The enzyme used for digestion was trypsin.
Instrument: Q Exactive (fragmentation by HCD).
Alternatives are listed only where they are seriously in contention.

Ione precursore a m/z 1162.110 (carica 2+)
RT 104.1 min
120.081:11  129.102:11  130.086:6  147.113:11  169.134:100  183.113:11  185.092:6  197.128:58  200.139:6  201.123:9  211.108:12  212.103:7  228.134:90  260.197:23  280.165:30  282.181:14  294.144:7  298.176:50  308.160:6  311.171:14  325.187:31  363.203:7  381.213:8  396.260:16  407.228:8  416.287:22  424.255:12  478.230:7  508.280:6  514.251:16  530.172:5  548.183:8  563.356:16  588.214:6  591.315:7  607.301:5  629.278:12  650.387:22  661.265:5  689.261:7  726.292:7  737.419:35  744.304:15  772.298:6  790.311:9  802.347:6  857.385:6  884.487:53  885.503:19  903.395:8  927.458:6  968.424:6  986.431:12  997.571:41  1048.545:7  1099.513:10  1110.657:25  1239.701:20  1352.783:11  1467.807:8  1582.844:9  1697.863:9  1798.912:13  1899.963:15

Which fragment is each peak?
y1+ +K	147.113
y2+ +L	260.197
y4+ +GV	416.287
y5+ +F	563.356
y6+ +S	650.387
y7+ +S	737.419
y8+ +F	884.487
y9+ +I	997.571
y10+ +I	1110.657
y11+ +E	1239.701
y12+ +L	1352.783
y13+ +D	1467.807
y14+ +D	1582.844
y15+ +D	1697.863
y16+ +T	1798.912
y17+ +T	1899.963
y19++ +PV	1048.545
b2+ +LN	228.134
b3+ +P	325.187
b4+ +V	424.255
y1-H2O+	129.102
y1-NH3+	130.086
b2-NH3+	211.108
b3-NH3+	308.160
b4-NH3+	407.228
b5-NH3+	508.280
a2+	200.139
a4+	396.260
internal PV-CO	169.134
internal VT-H2O	183.113
internal PV	197.128
internal VT	201.123
internal NP	212.103
internal PVT-H2O	280.165
internal PVT	298.176
internal NPV	311.171
internal PVTTD	514.251
internal PVTTDD	629.278
immonium F	120.081

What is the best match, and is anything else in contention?
  LNPVTTDDDLEIIFSSFGVLK, probability 0.99

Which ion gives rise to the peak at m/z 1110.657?
The peak at m/z 1110.657 is assigned to y10+, which represents the last 10 residues (IIFSSFGVLK), charge 1+.

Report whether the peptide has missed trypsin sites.
None.

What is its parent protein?
Peptidyl-prolyl cis-trans isomerase (Ppil4, Q9XYZ6), residues 247 to 267.